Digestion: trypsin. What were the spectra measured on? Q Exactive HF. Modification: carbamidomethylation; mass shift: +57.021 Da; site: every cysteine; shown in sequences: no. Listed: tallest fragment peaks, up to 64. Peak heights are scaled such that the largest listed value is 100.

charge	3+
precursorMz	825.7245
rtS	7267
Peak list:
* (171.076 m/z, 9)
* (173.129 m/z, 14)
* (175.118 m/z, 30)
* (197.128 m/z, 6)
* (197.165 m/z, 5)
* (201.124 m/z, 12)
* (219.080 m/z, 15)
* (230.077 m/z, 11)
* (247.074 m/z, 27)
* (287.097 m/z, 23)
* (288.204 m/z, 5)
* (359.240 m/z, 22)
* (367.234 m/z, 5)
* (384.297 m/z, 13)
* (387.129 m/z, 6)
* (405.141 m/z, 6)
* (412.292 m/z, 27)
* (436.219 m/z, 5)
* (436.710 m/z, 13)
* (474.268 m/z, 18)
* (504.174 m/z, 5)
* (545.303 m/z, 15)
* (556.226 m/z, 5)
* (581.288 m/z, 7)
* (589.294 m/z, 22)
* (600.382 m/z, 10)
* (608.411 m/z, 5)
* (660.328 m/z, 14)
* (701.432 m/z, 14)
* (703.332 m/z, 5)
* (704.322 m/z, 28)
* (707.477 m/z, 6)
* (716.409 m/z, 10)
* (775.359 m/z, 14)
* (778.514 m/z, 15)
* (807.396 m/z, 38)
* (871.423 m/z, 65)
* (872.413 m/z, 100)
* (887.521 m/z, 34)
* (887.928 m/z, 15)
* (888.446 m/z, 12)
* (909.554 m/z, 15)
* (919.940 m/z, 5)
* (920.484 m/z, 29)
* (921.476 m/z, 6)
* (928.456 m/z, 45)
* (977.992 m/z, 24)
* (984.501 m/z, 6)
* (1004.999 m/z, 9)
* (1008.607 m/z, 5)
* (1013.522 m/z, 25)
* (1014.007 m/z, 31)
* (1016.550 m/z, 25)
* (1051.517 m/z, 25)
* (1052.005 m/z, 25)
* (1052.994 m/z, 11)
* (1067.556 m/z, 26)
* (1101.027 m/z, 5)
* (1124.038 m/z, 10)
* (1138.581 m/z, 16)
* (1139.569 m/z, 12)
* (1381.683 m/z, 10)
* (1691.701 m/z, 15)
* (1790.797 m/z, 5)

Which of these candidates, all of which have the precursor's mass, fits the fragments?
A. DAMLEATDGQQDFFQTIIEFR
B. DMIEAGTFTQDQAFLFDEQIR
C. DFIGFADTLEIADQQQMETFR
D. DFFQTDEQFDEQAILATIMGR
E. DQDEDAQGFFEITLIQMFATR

Candidate B.

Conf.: very high
Ion assignments: 175.12 is y1, 219.08 is a2, 247.07 is b2, 288.20 is y2, 545.30 is y4, 660.33 is y5, 807.40 is y6, 920.48 is y7, 1067.56 is y8, 1138.58 is y9, 1381.68 is y11